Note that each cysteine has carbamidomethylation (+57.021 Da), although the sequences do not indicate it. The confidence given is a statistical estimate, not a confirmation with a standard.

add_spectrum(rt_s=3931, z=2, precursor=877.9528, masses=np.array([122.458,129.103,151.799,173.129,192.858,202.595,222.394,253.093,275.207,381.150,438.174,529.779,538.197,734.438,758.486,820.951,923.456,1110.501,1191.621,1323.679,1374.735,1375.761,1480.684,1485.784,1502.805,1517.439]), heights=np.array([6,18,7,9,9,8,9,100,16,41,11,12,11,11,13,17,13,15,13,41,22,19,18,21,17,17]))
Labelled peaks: 275.21 [y2 +KK], 758.49 [y7], 1374.74 [y13], 1502.81 [y14 +Q], 253.09 [b2 +DH], 381.15 [b3 +Q], 438.17 [b4 +G], 1110.50 [b10], 1480.68 [b14], 129.10 [y1-H2O], 1485.78 [y14-NH3]
Sequence: DHQGSETIEIGEAIKK (fairly high)
Modifications: none | Precursor error: +3.6 ppm | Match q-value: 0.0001 | Measured neutral mass: 1753.891 Da

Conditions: Experimental condition: organism: Helicobacter pylori. Enzyme: trypsin.